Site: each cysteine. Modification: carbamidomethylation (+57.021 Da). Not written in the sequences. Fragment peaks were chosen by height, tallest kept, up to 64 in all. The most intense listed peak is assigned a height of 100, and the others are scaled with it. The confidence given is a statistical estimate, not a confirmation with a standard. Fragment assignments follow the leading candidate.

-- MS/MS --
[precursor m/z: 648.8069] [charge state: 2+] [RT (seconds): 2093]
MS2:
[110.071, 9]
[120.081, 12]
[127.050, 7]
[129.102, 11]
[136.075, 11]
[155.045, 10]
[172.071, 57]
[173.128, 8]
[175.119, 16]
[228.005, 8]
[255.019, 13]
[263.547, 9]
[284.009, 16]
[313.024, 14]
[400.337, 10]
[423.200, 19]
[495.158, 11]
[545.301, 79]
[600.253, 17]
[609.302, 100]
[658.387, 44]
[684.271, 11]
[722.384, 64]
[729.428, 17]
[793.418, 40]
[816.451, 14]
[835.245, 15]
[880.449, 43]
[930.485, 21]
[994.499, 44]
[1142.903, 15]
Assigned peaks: 155.05 -> b2-NH3; 172.07 -> b2; 175.12 -> y1; 423.20 -> y3; 545.30 -> y5-CH4SO; 609.30 -> y5; 658.39 -> y6-CH4SO; 722.38 -> y6; 729.43 -> y7-CH4SO; 793.42 -> y7; 816.45 -> y8-CH4SO; 880.45 -> y8; 994.50 -> y9
Suggested sequence: GNMNSAISVTM[+15.9949]R (0.99)
Calculated monoisotopic mass: 1295.5962 Da
Intensity explained: 71%
Bonds covered: 8 of 11
Species: Homo sapiens

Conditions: Sample from Homo sapiens. enzyme=trypsin. Fragmentation used: HCD.